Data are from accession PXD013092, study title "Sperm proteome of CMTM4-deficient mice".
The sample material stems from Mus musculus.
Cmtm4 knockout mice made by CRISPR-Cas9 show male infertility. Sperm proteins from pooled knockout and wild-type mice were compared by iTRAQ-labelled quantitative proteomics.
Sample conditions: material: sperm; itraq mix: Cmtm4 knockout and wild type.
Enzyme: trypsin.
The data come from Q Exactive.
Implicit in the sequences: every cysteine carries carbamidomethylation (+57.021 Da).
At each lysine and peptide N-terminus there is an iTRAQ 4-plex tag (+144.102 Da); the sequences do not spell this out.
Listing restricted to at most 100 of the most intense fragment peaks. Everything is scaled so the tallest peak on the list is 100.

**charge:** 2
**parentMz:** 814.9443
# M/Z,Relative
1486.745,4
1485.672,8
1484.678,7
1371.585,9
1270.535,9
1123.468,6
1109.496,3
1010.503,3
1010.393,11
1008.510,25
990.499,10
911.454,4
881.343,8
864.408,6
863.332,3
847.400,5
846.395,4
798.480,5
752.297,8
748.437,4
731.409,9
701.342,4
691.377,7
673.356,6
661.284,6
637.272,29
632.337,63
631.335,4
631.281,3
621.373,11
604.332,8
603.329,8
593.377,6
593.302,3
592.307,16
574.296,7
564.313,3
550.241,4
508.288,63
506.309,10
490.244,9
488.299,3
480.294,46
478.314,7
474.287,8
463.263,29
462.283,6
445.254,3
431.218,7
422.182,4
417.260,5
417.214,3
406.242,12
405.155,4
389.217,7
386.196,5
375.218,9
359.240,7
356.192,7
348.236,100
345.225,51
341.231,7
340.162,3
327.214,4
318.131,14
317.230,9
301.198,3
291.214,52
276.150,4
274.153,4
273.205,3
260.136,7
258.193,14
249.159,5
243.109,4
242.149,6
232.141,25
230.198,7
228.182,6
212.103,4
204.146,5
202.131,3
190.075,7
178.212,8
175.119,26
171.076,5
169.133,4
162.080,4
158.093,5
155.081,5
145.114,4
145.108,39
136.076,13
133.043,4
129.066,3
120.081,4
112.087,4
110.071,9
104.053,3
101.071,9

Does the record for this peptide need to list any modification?
Yes - deamidation on N10.

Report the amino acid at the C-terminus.
The residue is lysine (K).

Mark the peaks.
291.21	y1 +K
348.24	y2 +G
463.26	y3 +N(deam)
592.31	y4 +E
691.38	y5 +V
911.45	y7 +GY
1008.51	y8 +P
232.14	b1 +S
345.23	b2 +L
508.29	b3 +Y
621.37	b4 +I
273.21	y1-H2O
445.25	y3-H2O
574.30	y4-H2O
673.36	y5-H2O
990.50	y8-H2O
327.21	b2-H2O
204.15	a1
317.23	a2
480.29	a3
593.38	a4
155.08	internal PG
417.21	internal PGYV
661.28	internal PGYVEN(deam)
136.08	immonium Y
145.11	tag ion

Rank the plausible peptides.
SLYIPGYVEN(deam)GK
Probability correct: 99%

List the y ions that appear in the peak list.
y1, y2, y3, y4, y5, y7 and y8.